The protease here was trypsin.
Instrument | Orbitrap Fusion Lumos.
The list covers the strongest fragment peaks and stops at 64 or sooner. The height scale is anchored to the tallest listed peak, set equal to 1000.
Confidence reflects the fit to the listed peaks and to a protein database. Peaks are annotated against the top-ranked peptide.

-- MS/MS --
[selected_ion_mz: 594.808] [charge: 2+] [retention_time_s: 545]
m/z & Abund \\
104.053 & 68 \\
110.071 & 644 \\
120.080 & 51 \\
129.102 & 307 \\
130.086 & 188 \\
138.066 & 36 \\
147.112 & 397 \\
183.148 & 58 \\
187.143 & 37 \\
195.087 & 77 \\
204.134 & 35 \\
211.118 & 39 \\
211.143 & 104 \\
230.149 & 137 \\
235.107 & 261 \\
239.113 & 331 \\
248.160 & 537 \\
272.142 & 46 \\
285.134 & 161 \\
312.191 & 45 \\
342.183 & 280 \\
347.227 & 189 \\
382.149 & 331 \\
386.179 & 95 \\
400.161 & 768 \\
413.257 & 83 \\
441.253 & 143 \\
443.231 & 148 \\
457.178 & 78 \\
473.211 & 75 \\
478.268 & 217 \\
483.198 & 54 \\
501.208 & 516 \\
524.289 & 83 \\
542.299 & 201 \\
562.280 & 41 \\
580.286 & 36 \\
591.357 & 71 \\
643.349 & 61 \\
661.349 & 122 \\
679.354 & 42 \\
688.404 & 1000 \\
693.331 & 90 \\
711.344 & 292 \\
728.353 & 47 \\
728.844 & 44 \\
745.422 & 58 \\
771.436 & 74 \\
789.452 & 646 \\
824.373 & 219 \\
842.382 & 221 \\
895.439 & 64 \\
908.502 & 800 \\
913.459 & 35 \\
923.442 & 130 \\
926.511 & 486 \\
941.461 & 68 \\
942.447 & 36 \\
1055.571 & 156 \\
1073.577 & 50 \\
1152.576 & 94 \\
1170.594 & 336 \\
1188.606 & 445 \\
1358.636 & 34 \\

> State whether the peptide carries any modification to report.
None to report.

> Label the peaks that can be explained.
* 147.112 = y(1)
* 248.160 = y(2)
* 347.227 = y(3)
* 478.268 = y(4)
* 591.357 = y(5)
* 688.404 = y(6)
* 789.452 = y(7)
* 926.511 = y(8)
* 1073.577 = y(9)
* 400.161 = b(3)
* 501.208 = b(4)
* 711.344 = b(6)
* 842.382 = b(7)
* 941.461 = b(8)
* 129.102 = y(1)-H2O
* 130.086 = y(1)-NH3
* 230.149 = y(2)-H2O
* 771.436 = y(7)-H2O
* 908.502 = y(8)-H2O
* 1055.571 = y(9)-H2O
* 382.149 = b(3)-H2O
* 483.198 = b(4)-H2O
* 693.331 = b(6)-H2O
* 824.373 = b(7)-H2O
* 923.442 = b(8)-H2O
* 235.107 = a(2)
* 473.211 = a(4)
* 913.459 = a(8)
* 1188.606 = parent
* 183.148 = int PI-CO
* 211.118 = int HT-CO
* 211.143 = int PI
* 239.113 = int HT
* 285.134 = int FH
* 312.191 = int TPI
* 342.183 = int PIM
* 386.179 = int FHT
* 441.253 = int PIMV
* 443.231 = int TPIM
* 542.299 = int PIMVT
* 104.053 = immonium M
* 110.071 = immonium H
* 120.080 = immonium F

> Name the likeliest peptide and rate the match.
DFHTPIMVTK
Certainty: 0.99